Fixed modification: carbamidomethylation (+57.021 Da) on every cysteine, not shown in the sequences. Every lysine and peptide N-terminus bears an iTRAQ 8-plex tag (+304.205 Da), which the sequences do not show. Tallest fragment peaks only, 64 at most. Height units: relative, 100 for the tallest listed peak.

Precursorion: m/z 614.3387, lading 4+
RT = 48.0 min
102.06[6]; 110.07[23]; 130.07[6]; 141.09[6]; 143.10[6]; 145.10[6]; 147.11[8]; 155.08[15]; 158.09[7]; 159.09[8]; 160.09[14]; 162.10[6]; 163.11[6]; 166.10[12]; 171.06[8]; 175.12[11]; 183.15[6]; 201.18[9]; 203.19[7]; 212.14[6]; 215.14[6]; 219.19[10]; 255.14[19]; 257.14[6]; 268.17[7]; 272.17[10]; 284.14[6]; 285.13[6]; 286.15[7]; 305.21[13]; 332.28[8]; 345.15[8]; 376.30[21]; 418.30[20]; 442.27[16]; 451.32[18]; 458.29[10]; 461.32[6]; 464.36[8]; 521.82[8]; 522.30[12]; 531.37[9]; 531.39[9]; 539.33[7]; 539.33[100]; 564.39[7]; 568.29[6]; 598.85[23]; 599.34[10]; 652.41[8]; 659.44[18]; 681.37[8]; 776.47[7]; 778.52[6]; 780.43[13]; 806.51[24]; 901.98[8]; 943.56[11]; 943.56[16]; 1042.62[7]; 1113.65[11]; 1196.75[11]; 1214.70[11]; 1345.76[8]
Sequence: LLQFHVATMVDNELPGLPR [99%]
Formula: C104[13C]7H180N29[15N]O30S
Matched intensity: 55%
Protein's organism: Mus musculus
Neutral mass: 2453.326 Da
Peak annotations: 110.07 = Imm-H, 155.08 = int PG, 158.09 = y1-NH3, 175.12 = y1, 255.14 = y2-NH3, 257.14 = int FH-CO, 268.17 = int LPG, 272.17 = y2, 285.13 = int FH, 418.30 = b1, 442.27 = y4, 521.82 = b6++, 522.30 = y5-NH3, 539.33 = y5, 598.85 = b8-H2O++, 599.34 = b8-NH3++, 652.41 = y6, 659.44 = b3, 780.43 = b11++, 806.51 = b4, 901.98 = b13++, 943.56 = b5, 1042.62 = b6, 1214.70 = b8, 1345.76 = b9

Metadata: The sample was taken from Mus musculus. Sample conditions: material: cultured fibroblast cells; time: 24 h treatment; medium: DMEM with 10% fetal bovine serum; mixed in run: normal NIH-3T3 and Ras-transformed NIH-3T3 cells treated with vehicle (DMSO), geldanamycin, PU-H71 or pochoxime A. The peptides result from digestion with trypsin. Spectra from TripleTOF 5600.